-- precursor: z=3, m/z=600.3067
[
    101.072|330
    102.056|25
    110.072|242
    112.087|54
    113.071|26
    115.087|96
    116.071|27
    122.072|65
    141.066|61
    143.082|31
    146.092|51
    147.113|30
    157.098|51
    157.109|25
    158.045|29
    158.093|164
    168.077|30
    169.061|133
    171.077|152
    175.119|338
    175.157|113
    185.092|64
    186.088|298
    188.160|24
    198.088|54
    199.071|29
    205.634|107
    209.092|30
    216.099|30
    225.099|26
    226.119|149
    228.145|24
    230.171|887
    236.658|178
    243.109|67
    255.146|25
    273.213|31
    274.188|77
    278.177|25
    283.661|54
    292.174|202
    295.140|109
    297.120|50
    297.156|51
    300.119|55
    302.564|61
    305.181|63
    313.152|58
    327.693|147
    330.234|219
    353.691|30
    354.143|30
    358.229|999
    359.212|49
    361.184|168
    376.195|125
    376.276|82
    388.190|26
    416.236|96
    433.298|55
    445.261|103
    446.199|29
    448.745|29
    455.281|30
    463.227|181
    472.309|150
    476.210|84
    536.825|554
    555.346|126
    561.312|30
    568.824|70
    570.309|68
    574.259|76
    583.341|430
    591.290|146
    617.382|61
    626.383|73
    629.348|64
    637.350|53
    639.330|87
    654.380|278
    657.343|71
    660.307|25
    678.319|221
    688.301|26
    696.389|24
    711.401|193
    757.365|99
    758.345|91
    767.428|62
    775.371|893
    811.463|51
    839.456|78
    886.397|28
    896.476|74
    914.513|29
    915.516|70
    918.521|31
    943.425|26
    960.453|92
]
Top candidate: [TMT6plex]-QPQAGQGQPSQSGSGR [0.99]
Mods: a TMT 6/10/11-plex tag on the N-terminus | Chemical formula: C69[13C]4H120N25[15N]O27 | Calculated monoisotopic mass: 1797.8921 Da | Precursor error: +3.4 ppm | Explained intensity: 62% | Bond coverage: 13 of 15 | Organism: Mus musculus | Neutral mass: 1797.898 Da | Order taken from the database: G13-G15
Peak assignments: 101.072 Imm-Q | 112.087 Imm-R-NH3 | 157.098 int(PS-CO) | 157.109 y1-H2O | 158.093 y1-NH3 | 175.119 y1 | 185.092 int(PS) | 186.088 int(GQ) | 198.088 int(SQ-H2O) | 216.099 int(SQ) | 226.119 int(PQ) | 230.171 cleaved tag | 243.109 int(GQG) | 295.140 int(QPS-H2O) | 297.156 int(PQA) | 313.152 int(QPS) | 330.234 a1 | 358.229 b1 | 376.195 y4 | 388.190 y8²⁺ | 446.199 y5-NH3 | 455.281 b2 | 463.227 y5 | 555.346 a3 | 574.259 y6-NH3 | 583.341 b3 | 591.290 y6 | 626.383 a4 | 637.350 b4-NH3 | 654.380 b4 | 660.307 y7-H2O | 678.319 y7 | 711.401 b5 | 757.365 y8-H2O | 758.345 y8-NH3 | 775.371 y8 | 811.463 a6 | 839.456 b6 | 886.397 y9-NH3 | 896.476 b7 | 943.425 y10-NH3 | 960.453 y10

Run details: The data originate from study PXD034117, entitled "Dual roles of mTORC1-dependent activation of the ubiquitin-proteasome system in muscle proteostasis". In terms of species, the sample is from Mus musculus. Peptides were produced with trypsin as the protease. Recorded on Q Exactive HF.